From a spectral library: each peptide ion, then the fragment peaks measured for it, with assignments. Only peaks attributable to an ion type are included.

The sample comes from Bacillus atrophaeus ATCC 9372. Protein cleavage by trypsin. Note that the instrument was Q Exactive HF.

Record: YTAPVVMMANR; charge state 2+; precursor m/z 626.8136
<pre>
136.08: 46 (imm. Y)
169.13: 37 (int(PV-CO))
175.12: 15 (y1)
197.13: 39 (int(PV))
237.12: 25 (a2)
247.11: 88 (b2-H2O)
265.12: 12 (b2)
268.16: 12 (int(APV))
296.20: 22 (int(PVV))
318.15: 33 (b3-H2O)
459.24: 27 (y8(2+))
491.24: 23 (y4)
622.28: 54 (y5)
721.34: 60 (y6)
820.41: 23 (y7)
917.47: 100 (y8)
988.50: 32 (y9)
</pre>
Probability correct: 0.99

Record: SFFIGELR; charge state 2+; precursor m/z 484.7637
<pre>
86.10: 100 (imm. L/I)
102.05: 6 (imm. E)
120.08: 58 (imm. F)
175.12: 14 (y1)
207.11: 85 (a2)
235.11: 27 (b2)
288.20: 18 (y2)
382.18: 11 (b3)
474.27: 46 (y4)
587.35: 36 (y5)
734.42: 44 (y6)
</pre>
Probability correct: 0.99

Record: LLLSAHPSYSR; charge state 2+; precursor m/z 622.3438
<pre>
86.10: 82 (imm. L/I)
110.07: 40 (imm. H)
136.08: 18 (imm. Y)
175.12: 18 (y1)
199.18: 68 (a2)
227.17: 63 (b2)
373.68: 12 (y6(2+))
452.71: 13 (y8(2+))
509.26: 34 (y9(2+))
565.79: 12 (y10(2+))
609.30: 100 (y5)
635.39: 10 (b6)
746.35: 49 (y6)
817.39: 24 (y7)
904.42: 51 (y8)
1017.51: 49 (y9)
</pre>
Probability correct: 0.99